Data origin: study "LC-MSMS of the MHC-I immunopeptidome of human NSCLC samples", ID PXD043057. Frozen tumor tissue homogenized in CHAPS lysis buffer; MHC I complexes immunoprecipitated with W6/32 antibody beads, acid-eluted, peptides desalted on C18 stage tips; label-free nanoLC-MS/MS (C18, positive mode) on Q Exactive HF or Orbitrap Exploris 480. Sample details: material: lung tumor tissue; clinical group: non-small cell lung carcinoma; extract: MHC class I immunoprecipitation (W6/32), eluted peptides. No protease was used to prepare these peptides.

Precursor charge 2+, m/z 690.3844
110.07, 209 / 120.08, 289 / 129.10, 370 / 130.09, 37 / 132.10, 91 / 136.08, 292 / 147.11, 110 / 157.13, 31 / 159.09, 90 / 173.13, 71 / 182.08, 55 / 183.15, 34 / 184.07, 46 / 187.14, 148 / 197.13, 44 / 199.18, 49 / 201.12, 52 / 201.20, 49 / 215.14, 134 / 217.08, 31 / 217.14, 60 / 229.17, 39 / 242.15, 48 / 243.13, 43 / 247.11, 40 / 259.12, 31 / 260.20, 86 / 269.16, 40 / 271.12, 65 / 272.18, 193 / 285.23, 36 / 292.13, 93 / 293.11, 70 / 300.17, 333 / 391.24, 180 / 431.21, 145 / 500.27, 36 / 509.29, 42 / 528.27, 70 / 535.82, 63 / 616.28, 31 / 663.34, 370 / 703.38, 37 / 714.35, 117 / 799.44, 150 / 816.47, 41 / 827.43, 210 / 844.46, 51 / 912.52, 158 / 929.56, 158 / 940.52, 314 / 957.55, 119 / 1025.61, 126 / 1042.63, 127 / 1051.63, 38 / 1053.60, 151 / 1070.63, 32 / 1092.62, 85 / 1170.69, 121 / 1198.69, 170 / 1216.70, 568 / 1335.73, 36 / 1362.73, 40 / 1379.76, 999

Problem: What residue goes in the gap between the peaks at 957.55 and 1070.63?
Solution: Observed 113.08, residue mass 113.08, matched to leucine or isoleucine (L/I).

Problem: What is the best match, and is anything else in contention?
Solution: MRWRTILLQY (confidence 0.99)

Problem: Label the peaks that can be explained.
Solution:
136.08 immonium Y
159.09 immonium W
182.08 y1
271.12 b2-17
292.13 y2-18
293.11 y2-17
535.82 b8^2
714.35 b5-17
816.47 a6
827.43 b6-17
844.46 b6
929.56 a7
940.52 b7-17
957.55 b7
1042.63 a8
1053.60 b8-17
1070.63 b8
1092.62 y8
1170.69 a9
1198.69 b9
1379.76 prec

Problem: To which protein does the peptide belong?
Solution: Nucleobindin-2 (NUCB2, P80303), residues 1 to 10.